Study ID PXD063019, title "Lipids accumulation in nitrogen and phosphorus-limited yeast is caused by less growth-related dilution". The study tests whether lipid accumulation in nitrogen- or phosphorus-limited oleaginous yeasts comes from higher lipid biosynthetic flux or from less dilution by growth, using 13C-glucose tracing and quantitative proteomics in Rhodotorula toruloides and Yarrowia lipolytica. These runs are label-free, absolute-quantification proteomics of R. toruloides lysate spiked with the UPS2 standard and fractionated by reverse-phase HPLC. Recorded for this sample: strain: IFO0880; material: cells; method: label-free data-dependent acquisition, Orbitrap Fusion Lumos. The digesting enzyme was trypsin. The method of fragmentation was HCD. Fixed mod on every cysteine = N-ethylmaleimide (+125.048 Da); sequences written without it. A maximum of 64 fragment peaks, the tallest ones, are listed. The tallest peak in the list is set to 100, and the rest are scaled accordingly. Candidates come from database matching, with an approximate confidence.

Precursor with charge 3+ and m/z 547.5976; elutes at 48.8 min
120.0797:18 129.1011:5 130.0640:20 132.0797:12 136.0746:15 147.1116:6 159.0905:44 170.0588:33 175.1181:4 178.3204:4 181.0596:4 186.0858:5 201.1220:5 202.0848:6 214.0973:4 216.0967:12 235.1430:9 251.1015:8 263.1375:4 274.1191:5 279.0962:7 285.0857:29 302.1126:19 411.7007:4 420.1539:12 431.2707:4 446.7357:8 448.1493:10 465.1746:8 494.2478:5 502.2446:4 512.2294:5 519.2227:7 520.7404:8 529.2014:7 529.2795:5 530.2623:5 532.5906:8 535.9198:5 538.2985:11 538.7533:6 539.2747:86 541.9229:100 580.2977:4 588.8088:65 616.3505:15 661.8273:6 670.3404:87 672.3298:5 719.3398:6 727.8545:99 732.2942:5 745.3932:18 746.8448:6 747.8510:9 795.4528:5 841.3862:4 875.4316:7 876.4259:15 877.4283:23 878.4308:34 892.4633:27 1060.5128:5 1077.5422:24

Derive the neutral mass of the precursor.
1639.771 Da, i.e. (m/z − 1.00728) × 3.

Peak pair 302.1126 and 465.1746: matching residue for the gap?
The distance between the peaks is 163.0620, which fits the residue mass of tyrosine (Y), 163.0633.

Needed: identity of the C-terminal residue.
Lysine [K].

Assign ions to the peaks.
m/z 120.0797: Imm-F
m/z 129.1011: y1-H2O
m/z 136.0746: Imm-Y
m/z 147.1116: y1
m/z 159.0905: Imm-W
m/z 186.0858: internal GQ
m/z 235.1430: internal YV-CO
m/z 251.1015: internal DY-CO
m/z 263.1375: internal YV
m/z 274.1191: a2
m/z 279.0962: internal DY
m/z 302.1126: b2
m/z 431.2707: y3
m/z 446.7357: y7^2
m/z 465.1746: b3
m/z 519.2227: internal QFEN
m/z 539.2747: y9^2
m/z 541.9229: prec-NH3^3
m/z 580.2977: y10-NH3^2
m/z 588.8088: y10^2
m/z 616.3505: y5
m/z 661.8273: y11-NH3^2
m/z 670.3404: y11^2
m/z 719.3398: y12-NH3^2
m/z 727.8545: y12^2
m/z 732.2942: b6-NH3
m/z 745.3932: y6
m/z 875.4316: y7-NH3
m/z 892.4633: y7
m/z 1060.5128: y9-NH3
m/z 1077.5422: y9

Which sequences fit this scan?
WDYVGQFENARQK
ID confidence: almost certain
Next best: none found

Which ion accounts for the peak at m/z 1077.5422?
The m/z 1077.5422 peak is y9, meaning the last 9 residues (GQFENARQK), charge 1+.

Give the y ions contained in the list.
y1, y3, y5, y6, y7, y9, y10, y11 and y12.

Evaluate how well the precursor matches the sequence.
m/z (calc) = 547.5987; error = -2.0 ppm.

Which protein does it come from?
Nicotinate phosphoribosyltransferase (Rt10032_c09g3744, A0A511KH91, Rhodotorula toruloides), residues 158 to 170; it is shared, with other genes numbering 2.